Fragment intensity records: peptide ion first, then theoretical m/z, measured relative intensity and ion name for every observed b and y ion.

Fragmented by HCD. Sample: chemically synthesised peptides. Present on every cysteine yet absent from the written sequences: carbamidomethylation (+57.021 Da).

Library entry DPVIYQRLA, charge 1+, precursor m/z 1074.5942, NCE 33
312.155 9 b3
359.240 2 y3
425.239 5 b4
487.299 1 y4
588.303 3 b5
650.362 2 y5
763.446 1 y6
872.462 3 b7
959.567 100 y8
985.547 1 b8

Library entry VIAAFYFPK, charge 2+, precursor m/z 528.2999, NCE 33
147.113 15 y1
213.160 46 b2
244.166 54 y2
284.197 12 b3
351.186 2 y5++
391.234 24 y3
554.297 13 y4
701.366 16 y5
772.403 20 y6
843.440 100 y7
956.524 10 y8

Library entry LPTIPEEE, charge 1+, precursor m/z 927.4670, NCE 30
148.060 4 y1
211.144 9 b2
277.103 7 y2
312.192 53 b3
406.146 3 y3
425.276 19 b4
503.198 100 y4
616.282 7 y5
814.383 5 y7

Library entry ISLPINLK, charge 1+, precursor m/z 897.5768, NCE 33
147.113 4 y1
201.123 3 b2
260.197 5 y2
314.207 2 b3
374.240 39 y3
411.260 5 b4
487.324 6 y4
584.377 100 y5
638.387 9 b6
697.461 16 y6
751.471 7 b7
784.493 5 y7

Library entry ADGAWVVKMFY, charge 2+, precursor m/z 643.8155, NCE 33
182.081 50 y1
187.071 36 b2
244.093 100 b3
315.130 31 b4
329.150 24 y2
460.190 8 y3
501.209 21 b5
588.285 60 y4
600.278 20 b6
687.353 45 y5
699.346 12 b7
786.422 29 y6
827.441 8 b8
958.482 21 b9
972.501 27 y7

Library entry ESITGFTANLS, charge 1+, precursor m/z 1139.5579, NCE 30
217.082 14 b2
330.166 20 b3
431.214 37 b4
488.235 100 b5
635.304 46 b6
736.351 27 b7
807.388 22 b8
921.431 25 b9
1034.515 67 b10

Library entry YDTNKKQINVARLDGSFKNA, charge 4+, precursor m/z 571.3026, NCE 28
204.098 33 y2
279.098 33 b2
554.309 33 y15+++
646.341 67 y12++
668.704 100 y18+++
693.704 67 b18+++
707.047 100 y19+++

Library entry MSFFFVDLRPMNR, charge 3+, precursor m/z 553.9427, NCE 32
175.119 8 y1
219.080 17 b2
337.182 1 y5++
366.148 4 b3
393.724 100 y6++
451.237 5 y7++
500.771 12 y8++
517.255 13 y4
574.306 56 y9++
647.840 69 y10++
721.374 64 y11++
764.890 79 y12++
786.440 2 y6